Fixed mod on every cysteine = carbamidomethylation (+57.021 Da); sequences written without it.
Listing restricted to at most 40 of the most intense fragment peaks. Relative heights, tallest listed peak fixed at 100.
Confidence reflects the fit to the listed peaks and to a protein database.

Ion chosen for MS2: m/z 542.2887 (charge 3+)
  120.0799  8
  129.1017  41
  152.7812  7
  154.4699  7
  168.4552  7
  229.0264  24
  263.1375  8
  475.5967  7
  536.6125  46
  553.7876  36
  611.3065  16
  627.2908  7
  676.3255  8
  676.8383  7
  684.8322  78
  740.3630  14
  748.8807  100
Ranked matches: {"KKFDSSRDRNKPF": "strong, 90%"}
Theoretical neutral mass: 1623.8481 Da | Share of listed intensity explained: 85% | Residues whose order the peaks leave open: S5-K11, P12-F13
Peaks accounted for:
  120.0799  8 [imm. F]
  129.1017  41 [b2²⁺]
  152.7812  7 [unknown]
  154.4699  7 [unknown]
  168.4552  7 [unknown]
  229.0264  24 [unknown]
  263.1375  8 [y2]
  475.5967  7 [unknown]
  536.6125  46 [precursor-NH3³⁺]
  553.7876  36 [y9²⁺]
  611.3065  16 [y10²⁺]
  627.2908  7 [unknown]
  676.3255  8 [b6-NH3]
  676.8383  7 [unknown]
  684.8322  78 [y11²⁺]
  740.3630  14 [y12-NH3²⁺]
  748.8807  100 [y12²⁺]

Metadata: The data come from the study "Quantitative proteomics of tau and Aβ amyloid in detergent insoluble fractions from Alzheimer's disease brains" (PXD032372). Source organism: Homo sapiens. Experimental condition: material: frontal cortex; clinical group: Alzheimer's disease. Digestion enzyme: Lys-N. Data were collected with HCD fragmentation on Orbitrap Eclipse.